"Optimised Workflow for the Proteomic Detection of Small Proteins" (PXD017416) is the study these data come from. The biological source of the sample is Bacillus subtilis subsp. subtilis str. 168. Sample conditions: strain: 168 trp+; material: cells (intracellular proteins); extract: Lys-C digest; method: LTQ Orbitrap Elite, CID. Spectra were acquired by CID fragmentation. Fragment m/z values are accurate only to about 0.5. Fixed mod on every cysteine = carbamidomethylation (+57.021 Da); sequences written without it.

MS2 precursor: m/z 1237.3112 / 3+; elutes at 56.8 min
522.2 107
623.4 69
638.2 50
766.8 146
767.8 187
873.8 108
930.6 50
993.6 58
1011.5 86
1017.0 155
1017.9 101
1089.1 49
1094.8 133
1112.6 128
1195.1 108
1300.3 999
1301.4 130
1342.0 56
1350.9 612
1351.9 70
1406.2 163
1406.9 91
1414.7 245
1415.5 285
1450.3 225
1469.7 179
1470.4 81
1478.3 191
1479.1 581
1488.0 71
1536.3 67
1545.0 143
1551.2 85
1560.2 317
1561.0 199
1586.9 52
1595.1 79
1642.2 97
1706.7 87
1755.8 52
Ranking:
* VTVEYYGAQTPLNQLSSINVPEARMLVITPYDK - fairly high, 90%
Modifications: none | Formula: C167H265N41O52S | Monoisotopic mass: 3708.9073 Da | Share of listed intensity explained: 40% | Bonds covered: 12 of 32 | Source protein: Ribosome-recycling factor (frr, P81101) | Organism: Bacillus subtilis | Order not fixed by the main ion series: V1-T2, V3-E4, G7-A8, P11-L15, S16-V20, P21-V27, P30-K33
What each peak is:
  1479.1 b27-H2O(2+)
  1560.2 y28(2+)
  1414.7 y25(2+)
  1478.3 y27(2+)
  1469.7 y27-H2O(2+) or y27-NH3(2+)
  1017.0 y18(2+)
  766.8 y13(2+)
  1094.8 y29(3+)
  1112.6 b10
  873.8 y15(2+) or b16-H2O(2+)
  522.2 y4
  1011.5 b9
  1595.1 b29(2+)
  1488.0 b27(2+)
  623.4 y5
  993.6 b9-H2O
  1755.8 y31(2+)